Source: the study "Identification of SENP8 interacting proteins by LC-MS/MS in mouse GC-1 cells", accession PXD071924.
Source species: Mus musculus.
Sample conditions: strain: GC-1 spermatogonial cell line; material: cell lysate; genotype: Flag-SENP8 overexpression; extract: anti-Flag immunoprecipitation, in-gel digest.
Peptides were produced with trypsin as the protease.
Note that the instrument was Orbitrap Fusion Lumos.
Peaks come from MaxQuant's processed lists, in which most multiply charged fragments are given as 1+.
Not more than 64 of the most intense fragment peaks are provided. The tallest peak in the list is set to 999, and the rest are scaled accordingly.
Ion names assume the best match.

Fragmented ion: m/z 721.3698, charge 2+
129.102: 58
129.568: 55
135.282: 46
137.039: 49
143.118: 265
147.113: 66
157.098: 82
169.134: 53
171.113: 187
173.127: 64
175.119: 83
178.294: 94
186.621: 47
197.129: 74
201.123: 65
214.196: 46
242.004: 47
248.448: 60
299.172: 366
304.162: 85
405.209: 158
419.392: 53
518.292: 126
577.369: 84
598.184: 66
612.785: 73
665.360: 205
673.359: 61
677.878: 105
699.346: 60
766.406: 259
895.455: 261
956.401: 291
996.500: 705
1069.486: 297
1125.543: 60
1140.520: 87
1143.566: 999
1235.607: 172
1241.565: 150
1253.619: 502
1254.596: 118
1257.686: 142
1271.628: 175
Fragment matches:
175.119 → y1
304.162 → y2
405.209 → y3
518.292 → y4
665.360 → y5
766.406 → y6
895.455 → y7
996.500 → y8
1143.566 → y9
1271.628 → y10
171.113 → b2
299.172 → b3
1253.619 → y10-18
1254.596 → y10-17
143.118 → a2
Proposed peptides:
#1 AVQFTETFLTER	0.99
Mass error: +0.1 ppm
Explained intensity: 63%
Bonds covered: 10 of 11
Source protein: Short transient receptor potential channel 4-associated protein (Trpc4ap, Q9JLV2)
Location: 54-65
Organism: Mus musculus
Precursor neutral mass: 1440.725 Da